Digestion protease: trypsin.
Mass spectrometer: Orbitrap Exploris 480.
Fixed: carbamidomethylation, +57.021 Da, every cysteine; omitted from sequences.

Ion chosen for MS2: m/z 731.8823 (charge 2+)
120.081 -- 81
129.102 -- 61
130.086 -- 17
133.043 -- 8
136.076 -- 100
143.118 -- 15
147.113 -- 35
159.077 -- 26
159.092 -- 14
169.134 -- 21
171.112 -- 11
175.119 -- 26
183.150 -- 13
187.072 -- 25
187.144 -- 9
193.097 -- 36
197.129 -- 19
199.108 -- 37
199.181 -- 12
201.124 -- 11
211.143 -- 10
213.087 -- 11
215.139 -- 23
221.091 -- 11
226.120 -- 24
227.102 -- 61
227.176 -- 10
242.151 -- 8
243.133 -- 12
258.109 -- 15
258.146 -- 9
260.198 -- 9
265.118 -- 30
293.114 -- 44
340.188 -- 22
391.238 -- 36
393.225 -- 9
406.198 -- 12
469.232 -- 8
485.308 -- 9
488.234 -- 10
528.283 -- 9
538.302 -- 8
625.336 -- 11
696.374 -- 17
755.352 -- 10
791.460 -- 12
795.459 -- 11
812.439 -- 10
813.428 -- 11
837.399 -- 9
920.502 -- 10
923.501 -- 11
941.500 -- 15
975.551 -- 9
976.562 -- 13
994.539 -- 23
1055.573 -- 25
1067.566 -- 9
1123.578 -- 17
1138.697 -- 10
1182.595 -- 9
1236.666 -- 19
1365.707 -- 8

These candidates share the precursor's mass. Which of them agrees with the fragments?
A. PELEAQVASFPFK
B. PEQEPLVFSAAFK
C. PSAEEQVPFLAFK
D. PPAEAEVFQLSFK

PELEAQVASFPFK, listed as A. Matched ions (b and y): 13 for A, 4 for B, 2 for C and 2 for D.

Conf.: confident
Marked peaks: 120.081 is immonium F; 129.102 is y1-H2O; 227.102 is b2; 199.108 is a2; 391.238 is y3; 147.113 is y1; 994.539 is y9; 340.188 is b3; 1236.666 is y11; 1123.578 is y10; 696.374 is y6; 130.086 is y1-NH3; 923.501 is y8; 625.336 is y5; 258.146 is internal-VAS; 469.232 is b4; 538.302 is y4; 1365.707 is y12